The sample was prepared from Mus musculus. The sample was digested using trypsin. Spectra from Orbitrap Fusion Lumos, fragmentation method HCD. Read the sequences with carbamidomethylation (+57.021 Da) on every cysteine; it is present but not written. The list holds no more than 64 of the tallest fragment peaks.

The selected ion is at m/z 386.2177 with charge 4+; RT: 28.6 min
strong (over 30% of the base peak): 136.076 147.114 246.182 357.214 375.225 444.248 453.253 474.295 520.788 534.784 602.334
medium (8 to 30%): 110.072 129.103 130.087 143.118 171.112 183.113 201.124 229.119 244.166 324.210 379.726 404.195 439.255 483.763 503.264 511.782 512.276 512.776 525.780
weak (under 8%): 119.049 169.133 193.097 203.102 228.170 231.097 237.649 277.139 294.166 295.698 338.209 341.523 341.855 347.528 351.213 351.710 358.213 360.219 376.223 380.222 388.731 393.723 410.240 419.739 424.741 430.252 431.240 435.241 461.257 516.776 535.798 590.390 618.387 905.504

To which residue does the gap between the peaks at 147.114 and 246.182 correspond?
Observed 99.068, residue mass 99.068, matched to valine (V).

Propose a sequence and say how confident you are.
HRKPVTEGYVEVK (confidence 0.99)

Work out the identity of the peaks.
110.072 Imm-H; 129.103 y1-H2O+; 130.087 y1-NH3+; 136.076 Imm-Y; 147.114 y1+; 183.113 internal VT-H2O; 201.124 internal VT; 203.102 internal TE-CO; 228.170 y2-H2O+; 229.119 internal VE; 231.097 internal TE; 237.649 y4++; 246.182 y2+; 277.139 b2-NH3+; 294.166 b2+; 351.213 b6-H2O++; 351.710 b6-NH3++; 357.214 y3-H2O+; 360.219 b6++; 375.225 y3+; 424.741 b7++; 444.248 b8-H2O++; 453.253 b8++; 474.295 y4+; 503.264 y9-H2O++; 512.276 y9++; 525.780 b9-H2O++; 534.784 b9++; 590.390 a5+; 618.387 b5+; 905.504 b8+

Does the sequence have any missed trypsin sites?
n = 1; after R2.

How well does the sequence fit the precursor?
The expected m/z is 386.2163, making the error +3.6 ppm.

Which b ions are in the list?
b2, b5, b6, b7, b8 and b9.

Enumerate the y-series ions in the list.
y1, y2, y3, y4 and y9.